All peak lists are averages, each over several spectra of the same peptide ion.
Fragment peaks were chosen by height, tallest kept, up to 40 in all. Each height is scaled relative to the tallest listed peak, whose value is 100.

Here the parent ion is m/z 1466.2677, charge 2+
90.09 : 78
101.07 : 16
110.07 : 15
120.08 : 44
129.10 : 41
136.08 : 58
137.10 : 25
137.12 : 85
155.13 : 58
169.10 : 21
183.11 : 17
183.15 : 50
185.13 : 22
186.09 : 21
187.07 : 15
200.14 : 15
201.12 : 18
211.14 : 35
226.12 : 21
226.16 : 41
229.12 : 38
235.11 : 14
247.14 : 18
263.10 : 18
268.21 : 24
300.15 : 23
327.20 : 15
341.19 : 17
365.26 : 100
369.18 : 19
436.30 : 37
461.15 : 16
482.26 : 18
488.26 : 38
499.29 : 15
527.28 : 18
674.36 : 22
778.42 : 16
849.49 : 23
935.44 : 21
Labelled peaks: 155.13 -> y1 | 268.21 -> y2 | 365.26 -> y3 | 436.30 -> y4 | 849.49 -> y8 | 229.12 -> b2 | 300.15 -> b3 | 527.28 -> b5 | 778.42 -> b7 | 137.12 -> y1-H2O | 201.12 -> a2 | 499.29 -> a5 | 101.07 -> imm(Q) | 120.08 -> imm(F)
Matches: {"LDANLK(+8.01)DFEAQLASTETQVGNELAPLK(+8.01)": "90%"}
PTMs: a heavy SILAC label on K6 and a heavy SILAC label on K27; Formula: C115[13C]12H207N29[15N]4O45; Backbone bonds with an ion: 9 of 26; Protein's organism: Escherichia coli

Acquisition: Organism: Escherichia coli. MS2 fragmentation method: HCD.